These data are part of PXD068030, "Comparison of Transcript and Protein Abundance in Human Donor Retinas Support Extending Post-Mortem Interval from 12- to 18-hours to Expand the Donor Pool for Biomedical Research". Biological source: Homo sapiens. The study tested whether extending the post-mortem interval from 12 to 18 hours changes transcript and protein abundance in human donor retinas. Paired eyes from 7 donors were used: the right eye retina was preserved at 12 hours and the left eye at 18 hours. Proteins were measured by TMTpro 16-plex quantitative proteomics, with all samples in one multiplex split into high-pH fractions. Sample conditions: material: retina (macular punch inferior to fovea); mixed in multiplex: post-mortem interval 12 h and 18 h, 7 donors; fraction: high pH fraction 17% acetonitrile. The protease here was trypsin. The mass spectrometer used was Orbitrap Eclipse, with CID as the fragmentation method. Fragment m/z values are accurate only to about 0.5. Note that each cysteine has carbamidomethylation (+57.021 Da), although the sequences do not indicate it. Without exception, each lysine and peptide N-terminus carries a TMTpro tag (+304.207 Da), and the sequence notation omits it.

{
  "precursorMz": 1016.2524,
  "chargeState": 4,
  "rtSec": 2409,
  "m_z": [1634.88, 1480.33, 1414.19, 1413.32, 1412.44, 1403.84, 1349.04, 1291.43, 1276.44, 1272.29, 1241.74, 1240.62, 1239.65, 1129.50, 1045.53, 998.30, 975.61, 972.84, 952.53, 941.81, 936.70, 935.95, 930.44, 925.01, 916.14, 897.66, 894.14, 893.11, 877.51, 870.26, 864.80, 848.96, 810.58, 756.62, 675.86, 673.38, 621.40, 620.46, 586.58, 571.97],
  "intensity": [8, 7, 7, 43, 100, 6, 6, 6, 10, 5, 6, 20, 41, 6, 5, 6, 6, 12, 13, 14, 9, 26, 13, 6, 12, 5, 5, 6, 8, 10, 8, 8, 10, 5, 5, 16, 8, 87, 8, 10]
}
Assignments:
877.51,y8
1045.53,y10
571.97,y11++
1239.65,y12
620.46,y12++
756.62,y15++
972.84,y16++
810.58,y20+++
1272.29,y21++
1480.33,y25++
975.61,b6
673.38,b9++
1634.88,b12
1276.44,b17++
1412.44,b20++
930.44,y9-H2O
1240.62,y12 iso1
Proposed peptide: EVAENQQNQSSDPEEEKGSQPPPAAESQSSLR (confidence 90%)
Modified residues: only the fixed ones; Molecular formula: C155[13C]14H271N45[15N]4O66; Calculated monoisotopic mass: 4060.9707 Da; Intensity explained: 62%; Backbone bonds with an ion: 11 of 31; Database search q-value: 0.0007; Source protein: Band 4.1-like protein 2 (EPB41L2, O43491); Location: 29-60; Protein's organism: Homo sapiens; Precursor neutral mass: 4060.980 Da